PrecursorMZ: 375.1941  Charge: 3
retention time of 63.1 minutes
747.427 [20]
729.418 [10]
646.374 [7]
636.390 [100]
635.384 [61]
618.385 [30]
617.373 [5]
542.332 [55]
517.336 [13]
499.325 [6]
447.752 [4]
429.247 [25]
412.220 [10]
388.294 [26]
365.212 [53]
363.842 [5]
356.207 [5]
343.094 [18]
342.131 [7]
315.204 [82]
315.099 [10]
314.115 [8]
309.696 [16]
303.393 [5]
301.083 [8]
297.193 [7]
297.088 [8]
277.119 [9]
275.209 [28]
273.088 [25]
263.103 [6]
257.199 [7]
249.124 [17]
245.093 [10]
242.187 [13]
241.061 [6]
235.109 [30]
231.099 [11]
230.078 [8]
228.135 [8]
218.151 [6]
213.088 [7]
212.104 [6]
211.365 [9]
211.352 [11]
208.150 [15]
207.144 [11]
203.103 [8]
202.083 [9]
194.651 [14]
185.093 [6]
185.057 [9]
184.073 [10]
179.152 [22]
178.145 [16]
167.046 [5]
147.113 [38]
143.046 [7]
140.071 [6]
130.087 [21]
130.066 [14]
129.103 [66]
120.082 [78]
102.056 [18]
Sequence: NDFETEIKK, confident
PTMs: none; Molecular formula: C49H78N12O18; Precursor mass error: +4.2 ppm; Backbone bonds with an ion: 7 of 8; Source protein: Sphingosine-1-phosphate lyase (Sply, Q9V7Y2); Species: Drosophila melanogaster; Neutral mass: 1122.560 Da; Residues whose order the peaks leave open: N1-D2
Interpreted peaks:
747.427 [20] "y6"
729.418 [10] "y6-H2O"
646.374 [7] "n/a"
636.390 [100] "n/a"
635.384 [61] "n/a"
618.385 [30] "y5"
617.373 [5] "n/a"
542.332 [55] "n/a"
517.336 [13] "y4"
499.325 [6] "y4-H2O"
447.752 [4] "y7 2+"
429.247 [25] "n/a"
412.220 [10] "n/a"
388.294 [26] "y3"
365.212 [53] "y6-H2O 2+"
363.842 [5] "n/a"
356.207 [5] "n/a"
343.094 [18] "n/a"
342.131 [7] "n/a"
315.204 [82] "n/a"
315.099 [10] "n/a"
314.115 [8] "n/a"
309.696 [16] "y5 2+"
303.393 [5] "n/a"
301.083 [8] "n/a"
297.193 [7] "n/a"
297.088 [8] "n/a"
277.119 [9] "n/a"
275.209 [28] "y2"
273.088 [25] "n/a"
263.103 [6] "n/a"
257.199 [7] "y2-H2O"
249.124 [17] "n/a"
245.093 [10] "n/a"
242.187 [13] "n/a"
241.061 [6] "n/a"
235.109 [30] "n/a"
231.099 [11] "n/a"
230.078 [8] "b2"
228.135 [8] "n/a"
218.151 [6] "n/a"
213.088 [7] "n/a"
212.104 [6] "n/a"
211.365 [9] "n/a"
211.352 [11] "n/a"
208.150 [15] "n/a"
207.144 [11] "n/a"
203.103 [8] "n/a"
202.083 [9] "a2"
194.651 [14] "y3 2+"
185.093 [6] "n/a"
185.057 [9] "n/a"
184.073 [10] "n/a"
179.152 [22] "n/a"
178.145 [16] "n/a"
167.046 [5] "n/a"
147.113 [38] "y1"
143.046 [7] "n/a"
140.071 [6] "n/a"
130.087 [21] "y1-NH3"
130.066 [14] "n/a"
129.103 [66] "y1-H2O"
120.082 [78] "immonium F"
102.056 [18] "immonium E"

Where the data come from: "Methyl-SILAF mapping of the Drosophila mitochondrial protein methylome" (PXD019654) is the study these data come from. Sampled organism(s): Drosophila melanogaster. The proteins underwent trypsin digestion. Fragmented by HCD.